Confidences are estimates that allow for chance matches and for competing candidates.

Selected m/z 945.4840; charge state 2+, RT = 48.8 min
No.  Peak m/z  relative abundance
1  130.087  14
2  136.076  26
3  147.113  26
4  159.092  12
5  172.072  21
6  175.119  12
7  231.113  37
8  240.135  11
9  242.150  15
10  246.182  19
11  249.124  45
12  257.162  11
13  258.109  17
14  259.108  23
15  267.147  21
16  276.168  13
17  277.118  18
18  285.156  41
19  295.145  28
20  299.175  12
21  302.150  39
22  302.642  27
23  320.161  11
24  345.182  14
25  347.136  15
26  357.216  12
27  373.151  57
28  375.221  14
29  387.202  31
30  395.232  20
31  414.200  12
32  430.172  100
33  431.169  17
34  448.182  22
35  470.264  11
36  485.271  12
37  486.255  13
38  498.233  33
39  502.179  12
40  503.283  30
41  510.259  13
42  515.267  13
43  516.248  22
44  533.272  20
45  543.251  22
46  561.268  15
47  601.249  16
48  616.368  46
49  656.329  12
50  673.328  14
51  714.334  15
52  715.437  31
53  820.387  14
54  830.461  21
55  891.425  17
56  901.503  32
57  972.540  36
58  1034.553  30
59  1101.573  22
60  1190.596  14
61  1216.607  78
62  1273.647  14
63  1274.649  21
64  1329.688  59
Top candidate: EFNGLIDEAADVLQEVK
Reliability: 0.90
Elemental formula: C83H132N20O30
Mass error: +6.1 ppm
Matched intensity: 59%
Protein's organism: Echinococcus multilocularis
Stretches of unproven order: E1-F2, N3-G4
Annotation:
147.113	y1
246.182	y2
375.221	y3
503.283	y4
616.368	y5
715.437	y6
830.461	y7
901.503	y8
972.540	y9
1101.573	y10
1216.607	y11
1329.688	y12
277.118	b2
448.182	b4
561.268	b5
130.087	y1-NH3
357.216	y3-H2O
485.271	y4-H2O
486.255	y4-NH3
259.108	b2-H2O
373.151	b3-H2O
430.172	b4-H2O
543.251	b5-H2O
249.124	a2
533.272	a5
172.072	int. NG
242.150	int. LQ
258.109	int. QE
285.156	int. NGL
470.264	int. VLQE

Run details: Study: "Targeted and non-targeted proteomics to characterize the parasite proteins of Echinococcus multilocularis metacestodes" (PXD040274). Sample origin: Echinococcus multilocularis. Experimental condition: material: metacestode vesicle tissue; method: nanoLC C18, Q Exactive, data-dependent label-free. The sample was digested using trypsin. The technique used to fragment the peptides was HCD.